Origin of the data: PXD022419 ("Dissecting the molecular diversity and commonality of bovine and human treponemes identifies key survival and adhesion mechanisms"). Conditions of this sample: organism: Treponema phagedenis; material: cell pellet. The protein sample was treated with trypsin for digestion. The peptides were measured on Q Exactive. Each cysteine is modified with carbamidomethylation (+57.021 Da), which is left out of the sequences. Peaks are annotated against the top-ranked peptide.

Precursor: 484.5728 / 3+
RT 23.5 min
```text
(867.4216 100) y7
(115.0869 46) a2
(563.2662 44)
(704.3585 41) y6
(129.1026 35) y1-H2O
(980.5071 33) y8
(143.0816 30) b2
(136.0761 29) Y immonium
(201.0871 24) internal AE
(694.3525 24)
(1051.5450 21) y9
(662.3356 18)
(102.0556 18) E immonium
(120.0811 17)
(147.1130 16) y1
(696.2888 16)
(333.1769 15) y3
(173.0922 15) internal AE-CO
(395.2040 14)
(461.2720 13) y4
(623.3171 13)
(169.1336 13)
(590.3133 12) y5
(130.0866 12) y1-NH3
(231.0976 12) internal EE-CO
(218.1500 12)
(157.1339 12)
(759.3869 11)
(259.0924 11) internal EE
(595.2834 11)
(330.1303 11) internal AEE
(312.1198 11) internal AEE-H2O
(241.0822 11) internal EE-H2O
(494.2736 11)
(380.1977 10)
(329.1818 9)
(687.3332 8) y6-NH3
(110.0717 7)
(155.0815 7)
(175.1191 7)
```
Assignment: AAEEALYNEKGEK
Assignment confidence: confident
Modifications: none
Elemental formula: C62H98N16O24
Observed mass: 1450.697 Da